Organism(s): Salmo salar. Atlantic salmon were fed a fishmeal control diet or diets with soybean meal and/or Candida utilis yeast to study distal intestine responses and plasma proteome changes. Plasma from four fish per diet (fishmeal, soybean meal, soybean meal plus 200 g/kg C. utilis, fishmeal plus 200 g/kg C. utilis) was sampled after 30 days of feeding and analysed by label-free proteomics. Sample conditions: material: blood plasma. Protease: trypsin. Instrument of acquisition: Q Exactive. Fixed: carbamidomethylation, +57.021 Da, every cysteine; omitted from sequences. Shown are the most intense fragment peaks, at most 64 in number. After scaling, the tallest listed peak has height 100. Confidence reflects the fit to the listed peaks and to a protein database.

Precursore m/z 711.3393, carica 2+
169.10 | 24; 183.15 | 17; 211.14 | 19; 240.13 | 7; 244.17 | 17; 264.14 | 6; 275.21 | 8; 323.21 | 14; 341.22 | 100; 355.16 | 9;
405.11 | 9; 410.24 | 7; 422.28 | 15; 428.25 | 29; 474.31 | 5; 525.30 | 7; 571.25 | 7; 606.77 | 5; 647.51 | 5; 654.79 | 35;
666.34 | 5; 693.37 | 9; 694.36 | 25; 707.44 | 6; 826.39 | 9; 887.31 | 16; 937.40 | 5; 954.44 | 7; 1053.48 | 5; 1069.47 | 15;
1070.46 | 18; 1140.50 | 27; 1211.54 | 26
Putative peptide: LPAADQCEDFKK
Probability correct: 99%
Mods: only the fixed ones; Elemental formula: C61H96N16O21S; Calculated mass: 1420.6657 Da; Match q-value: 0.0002; Observed mass: 1420.664 Da; Peptide ends: one end was not made by the enzyme; Order not fixed by the main ion series: E8-D9
Fragment ions: y11^2+ = 654.79; y9 = 1140.50; y10 = 1211.54; b2 = 211.14; a2 = 183.15; y8 = 1069.47; y3 = 422.28; CED internal = 405.11; PAAD internal = 355.16; y6 = 826.39; y2 = 275.21; PAA internal = 240.13; y7 = 954.44; y7-NH3 = 937.40; y5 = 666.34